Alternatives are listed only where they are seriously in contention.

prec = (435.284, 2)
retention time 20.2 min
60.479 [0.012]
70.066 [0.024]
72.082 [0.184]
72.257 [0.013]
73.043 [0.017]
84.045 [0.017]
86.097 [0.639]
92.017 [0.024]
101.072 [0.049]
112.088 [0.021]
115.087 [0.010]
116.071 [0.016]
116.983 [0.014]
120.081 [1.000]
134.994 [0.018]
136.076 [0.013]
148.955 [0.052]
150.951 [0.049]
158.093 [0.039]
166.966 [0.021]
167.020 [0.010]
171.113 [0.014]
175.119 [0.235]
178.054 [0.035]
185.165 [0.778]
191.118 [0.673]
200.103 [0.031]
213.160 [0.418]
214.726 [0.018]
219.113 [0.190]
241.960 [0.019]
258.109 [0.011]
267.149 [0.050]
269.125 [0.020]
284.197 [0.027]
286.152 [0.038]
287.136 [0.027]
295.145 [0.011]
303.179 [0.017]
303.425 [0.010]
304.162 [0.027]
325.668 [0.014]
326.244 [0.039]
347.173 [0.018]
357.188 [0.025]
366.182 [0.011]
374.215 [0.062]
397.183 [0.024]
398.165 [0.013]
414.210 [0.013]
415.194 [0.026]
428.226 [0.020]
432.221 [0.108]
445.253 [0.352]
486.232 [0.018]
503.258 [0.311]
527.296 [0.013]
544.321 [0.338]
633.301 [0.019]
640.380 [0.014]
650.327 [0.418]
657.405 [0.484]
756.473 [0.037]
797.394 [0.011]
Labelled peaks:
175.119  y1 +R
303.179  y2 +Q
374.215  y3 +A
445.253  y4 +A
544.321  y5 +V
657.405  y6 +I
756.473  y7 +V
213.160  b2 +LV
326.244  b3 +I
158.093  y1-NH3
286.152  y2-NH3
357.188  y3-NH3
428.226  y4-NH3
527.296  y5-NH3
640.380  y6-NH3
185.165  a2
171.113  internal VA
200.103  internal AQ
284.197  internal IVA
72.082  imm. V
84.045  imm. Q-NH3
86.097  imm. L/I
101.072  imm. Q
112.088  imm. R-NH3
Assignment: LVIVAAQR - 99%
Cleavages seen: 7 of 7 | From protein: DNA-directed RNA polymerase subunit omega (rpoZ, A0A0S4KZ79) | Species: Candidatus Nitrospira | Measured neutral mass: 868.553 Da

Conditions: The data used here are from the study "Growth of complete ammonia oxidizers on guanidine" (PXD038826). Organism of origin: Candidatus Nitrospira inopinata. Cells lysed in urea/thiourea, reduced with DTT, alkylated with iodoacetamide, trypsin digested, desalted on C18 ZipTips; nanoLC-MS on Q Exactive HF, Orbitrap MS 350-1550 m/z at 120,000 resolution. The sample was digested using trypsin. Spectra from Q Exactive HF, fragmentation method HCD.